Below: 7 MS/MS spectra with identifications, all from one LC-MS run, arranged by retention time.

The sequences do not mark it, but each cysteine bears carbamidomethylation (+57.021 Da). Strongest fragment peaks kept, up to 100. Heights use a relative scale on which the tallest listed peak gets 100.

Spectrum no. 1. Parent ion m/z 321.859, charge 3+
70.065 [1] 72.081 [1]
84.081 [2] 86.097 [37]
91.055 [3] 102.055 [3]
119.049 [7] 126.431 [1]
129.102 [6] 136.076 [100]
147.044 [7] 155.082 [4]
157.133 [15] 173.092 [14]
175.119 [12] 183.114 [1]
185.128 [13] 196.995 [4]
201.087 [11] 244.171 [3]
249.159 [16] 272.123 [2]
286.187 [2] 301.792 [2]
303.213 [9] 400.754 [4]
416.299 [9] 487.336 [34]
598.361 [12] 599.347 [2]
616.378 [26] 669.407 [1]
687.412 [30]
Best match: YLAEALKR
Confidence in the match: near certain
Interpreted peaks: {"84.081": "immonium K-17", "86.097": "immonium L/I", "102.055": "immonium E", "136.076": "immonium Y", "157.133": "internal LA-28", "173.092": "internal AE-28", "175.119": "y1", "185.128": "internal LA", "201.087": "internal AE", "244.171": "y4(2+)", "249.159": "a2", "272.123": "internal AEA", "286.187": "y2-17", "303.213": "y2", "400.754": "y7(2+)", "416.299": "y3", "487.336": "y4", "598.361": "y5-18", "599.347": "y5-17", "616.378": "y5", "669.407": "y6-18", "687.412": "y6"}

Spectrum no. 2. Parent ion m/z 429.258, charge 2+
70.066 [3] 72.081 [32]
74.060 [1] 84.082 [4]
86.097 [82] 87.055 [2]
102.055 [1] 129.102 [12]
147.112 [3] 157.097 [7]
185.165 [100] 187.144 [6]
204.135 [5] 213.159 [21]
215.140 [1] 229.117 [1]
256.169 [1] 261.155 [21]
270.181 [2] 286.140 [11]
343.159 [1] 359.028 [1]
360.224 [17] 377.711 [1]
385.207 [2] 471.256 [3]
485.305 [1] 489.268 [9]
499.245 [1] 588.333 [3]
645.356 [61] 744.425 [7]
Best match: LVGVEVGGK
Confidence in the match: near certain
Interpreted peaks: {"72.081": "immonium V", "84.082": "immonium K-17", "86.097": "immonium L/I", "102.055": "immonium E", "129.102": "y1-18", "147.112": "y1", "157.097": "internal VG", "185.165": "a2", "204.135": "y2", "213.159": "b2", "229.117": "internal VE", "261.155": "y3", "270.181": "b3", "286.140": "internal GVE", "343.159": "internal EVGG", "360.224": "y4", "385.207": "internal VGVE", "471.256": "y5-18", "489.268": "y5", "588.333": "y6", "645.356": "y7", "744.425": "y8"}

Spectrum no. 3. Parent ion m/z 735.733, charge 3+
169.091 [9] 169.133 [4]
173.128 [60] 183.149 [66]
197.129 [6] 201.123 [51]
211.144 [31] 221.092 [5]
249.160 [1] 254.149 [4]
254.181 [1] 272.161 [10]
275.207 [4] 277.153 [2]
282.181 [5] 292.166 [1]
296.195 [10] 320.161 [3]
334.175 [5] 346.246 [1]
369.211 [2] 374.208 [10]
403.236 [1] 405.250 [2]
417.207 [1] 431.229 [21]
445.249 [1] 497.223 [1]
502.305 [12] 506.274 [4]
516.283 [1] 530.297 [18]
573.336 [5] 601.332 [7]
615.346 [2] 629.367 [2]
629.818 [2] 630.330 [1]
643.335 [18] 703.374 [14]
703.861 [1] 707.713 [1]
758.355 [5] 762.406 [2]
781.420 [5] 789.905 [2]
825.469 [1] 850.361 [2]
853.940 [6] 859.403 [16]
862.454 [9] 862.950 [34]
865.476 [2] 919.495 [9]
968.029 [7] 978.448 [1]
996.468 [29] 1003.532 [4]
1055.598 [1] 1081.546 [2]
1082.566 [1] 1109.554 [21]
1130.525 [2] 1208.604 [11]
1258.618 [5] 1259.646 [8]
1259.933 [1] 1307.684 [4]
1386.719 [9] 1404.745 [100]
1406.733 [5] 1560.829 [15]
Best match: SIAPIYGVPVVLHTDHCAKK
Confidence in the match: near certain
Interpreted peaks: {"169.133": "internal VP-28", "173.128": "a2", "183.149": "internal PI-28", "197.129": "internal VP", "201.123": "b2", "211.144": "internal PI", "221.092": "internal YG", "249.160": "internal IY-28", "254.149": "b3-18", "272.161": "b3", "275.207": "y2", "277.153": "internal IY", "282.181": "internal IAP", "296.195": "internal VPV", "320.161": "internal YGV", "334.175": "internal IYG", "346.246": "y3", "369.211": "b4", "374.208": "internal PIY", "431.229": "internal PIYG", "506.274": "y4", "530.297": "internal PIYGV", "643.335": "y5", "758.355": "y6", "853.940": "y15-17(2+)", "859.403": "y7", "862.454": "y15(2+)", "978.448": "y8-18", "996.468": "y8", "1109.554": "y9", "1208.604": "y10", "1307.684": "y11", "1386.719": "y12-18", "1404.745": "y12", "1560.829": "y14"}

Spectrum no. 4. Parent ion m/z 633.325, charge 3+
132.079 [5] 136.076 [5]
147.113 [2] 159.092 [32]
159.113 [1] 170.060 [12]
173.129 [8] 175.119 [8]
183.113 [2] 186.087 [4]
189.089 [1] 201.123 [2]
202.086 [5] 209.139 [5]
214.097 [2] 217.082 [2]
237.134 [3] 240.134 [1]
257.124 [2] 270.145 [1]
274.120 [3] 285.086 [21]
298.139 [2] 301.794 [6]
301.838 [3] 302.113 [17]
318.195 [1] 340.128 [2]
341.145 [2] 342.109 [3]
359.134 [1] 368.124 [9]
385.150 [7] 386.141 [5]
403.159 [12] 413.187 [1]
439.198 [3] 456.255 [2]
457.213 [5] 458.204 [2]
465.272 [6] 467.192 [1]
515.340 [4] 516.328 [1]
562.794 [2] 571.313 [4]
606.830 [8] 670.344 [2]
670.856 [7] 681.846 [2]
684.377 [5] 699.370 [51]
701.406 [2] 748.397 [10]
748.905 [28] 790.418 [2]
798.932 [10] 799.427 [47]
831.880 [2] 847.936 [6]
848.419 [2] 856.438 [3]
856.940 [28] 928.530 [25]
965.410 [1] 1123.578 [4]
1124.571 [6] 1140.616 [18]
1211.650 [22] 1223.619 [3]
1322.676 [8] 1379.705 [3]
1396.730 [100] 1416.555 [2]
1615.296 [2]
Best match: WDTVGQAPDQVGEALRR
Confidence in the match: near certain
Interpreted peaks: {"159.092": "immonium W", "173.129": "internal TV-28", "175.119": "y1", "183.113": "internal TV-18", "186.087": "internal GQ", "189.089": "internal DT-28", "201.123": "internal TV", "217.082": "internal DT", "257.124": "internal GQA", "274.120": "a2", "302.113": "b2", "341.145": "internal PDQ", "385.150": "b3-18", "403.159": "b3", "456.255": "y8-17(2+)", "515.340": "y4", "684.377": "y6-17", "701.406": "y6", "748.397": "y14(2+)", "790.418": "y15-17(2+)", "798.932": "y15(2+)", "847.936": "y16-17(2+)", "856.438": "y16(2+)", "928.530": "y8", "1123.578": "y10-17", "1140.616": "y10", "1211.650": "y11", "1322.676": "y12-17", "1379.705": "y13-17", "1396.730": "y13"}

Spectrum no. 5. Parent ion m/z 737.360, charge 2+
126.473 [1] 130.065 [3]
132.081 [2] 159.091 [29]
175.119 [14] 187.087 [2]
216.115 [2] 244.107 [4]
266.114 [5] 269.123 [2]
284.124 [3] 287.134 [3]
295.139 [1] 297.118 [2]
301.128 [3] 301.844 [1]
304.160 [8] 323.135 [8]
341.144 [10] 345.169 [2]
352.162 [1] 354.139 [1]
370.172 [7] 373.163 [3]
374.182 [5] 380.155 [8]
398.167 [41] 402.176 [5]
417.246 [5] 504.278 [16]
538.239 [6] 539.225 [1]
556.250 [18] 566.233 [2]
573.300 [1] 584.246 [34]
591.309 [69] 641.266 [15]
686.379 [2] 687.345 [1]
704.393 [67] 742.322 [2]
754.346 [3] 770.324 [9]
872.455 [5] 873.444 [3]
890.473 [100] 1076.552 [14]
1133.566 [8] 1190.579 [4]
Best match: [Gln->pyro-Glu]-QATGGWWLSSIER
Confidence in the match: near certain
Interpreted peaks: {"159.091": "immonium W", "175.119": "y1", "216.115": "internal GW-28", "244.107": "internal GW", "266.114": "b3-18", "284.124": "b3", "287.134": "y2-17", "301.128": "internal GGW", "304.160": "y2", "323.135": "b4-18", "341.144": "b4", "345.169": "internal WW-28", "370.172": "a5", "373.163": "internal WW", "380.155": "b5-18", "398.167": "b5", "402.176": "internal TGGW", "417.246": "y3", "504.278": "y4", "556.250": "a6", "566.233": "b6-18", "573.300": "y5-18", "584.246": "b6", "591.309": "y5", "686.379": "y6-18", "704.393": "y6", "770.324": "b7", "872.455": "y7-18", "873.444": "y7-17", "890.473": "y7", "1076.552": "y8", "1133.566": "y9"}

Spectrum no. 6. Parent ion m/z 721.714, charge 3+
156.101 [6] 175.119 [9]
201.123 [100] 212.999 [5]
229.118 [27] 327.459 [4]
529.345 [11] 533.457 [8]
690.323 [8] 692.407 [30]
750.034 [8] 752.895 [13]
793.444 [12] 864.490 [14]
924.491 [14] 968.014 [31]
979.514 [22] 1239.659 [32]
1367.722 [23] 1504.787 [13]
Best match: DISPVFHQFLDATYQLLR
Confidence in the match: near certain
Interpreted peaks: {"175.119": "y1", "201.123": "a2", "229.118": "b2", "529.345": "y4", "692.407": "y5", "752.895": "y12(2+)", "793.444": "y6", "864.490": "y7", "924.491": "y15(2+)", "968.014": "y16(2+)", "979.514": "y8", "1239.659": "y10", "1367.722": "y11", "1504.787": "y12"}

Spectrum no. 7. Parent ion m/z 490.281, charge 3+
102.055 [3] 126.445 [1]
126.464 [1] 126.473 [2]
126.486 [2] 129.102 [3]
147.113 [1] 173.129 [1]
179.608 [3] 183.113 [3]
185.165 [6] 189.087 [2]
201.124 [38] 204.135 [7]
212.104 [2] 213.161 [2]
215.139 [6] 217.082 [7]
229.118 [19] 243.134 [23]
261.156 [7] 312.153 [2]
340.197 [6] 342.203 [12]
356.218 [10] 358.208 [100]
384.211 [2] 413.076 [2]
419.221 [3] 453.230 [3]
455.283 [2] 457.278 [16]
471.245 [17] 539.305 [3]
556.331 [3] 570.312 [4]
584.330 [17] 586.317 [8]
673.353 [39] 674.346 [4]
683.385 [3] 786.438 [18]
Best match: DLLELVLSEVPGGK
Confidence in the match: near certain
Interpreted peaks: {"102.055": "immonium E", "129.102": "y1-18", "147.113": "y1", "179.608": "y4(2+)", "185.165": "internal LV-28", "189.087": "internal SE-28", "201.124": "a2", "204.135": "y2", "212.104": "internal PGG", "213.161": "internal LV", "215.139": "internal LE-28", "217.082": "internal SE", "229.118": "b2", "243.134": "internal LE", "261.156": "y3", "340.197": "y4-18", "342.203": "b3", "356.218": "internal LLE", "358.208": "y4", "457.278": "y5", "471.245": "b4", "556.331": "a5", "584.330": "b5", "586.317": "y6", "673.353": "y7", "786.438": "y8"}

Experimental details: The sample derives from Sordaria macrospora. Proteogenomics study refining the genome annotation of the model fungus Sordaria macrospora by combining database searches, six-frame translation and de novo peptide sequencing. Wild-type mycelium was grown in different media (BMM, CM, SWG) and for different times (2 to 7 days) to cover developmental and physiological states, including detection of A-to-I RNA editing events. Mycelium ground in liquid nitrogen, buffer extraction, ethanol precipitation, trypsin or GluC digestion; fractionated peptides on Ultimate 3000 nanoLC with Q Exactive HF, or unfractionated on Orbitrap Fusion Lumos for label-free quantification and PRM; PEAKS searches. Conditions of this sample: strain: R19027 (wild type); genotype: wild type; genome: PRJNA391581; material: mycelium; time: 7 days; medium: BMM liquid medium; method: trypsin digestion, pH 8. Enzyme used for proteolysis: trypsin.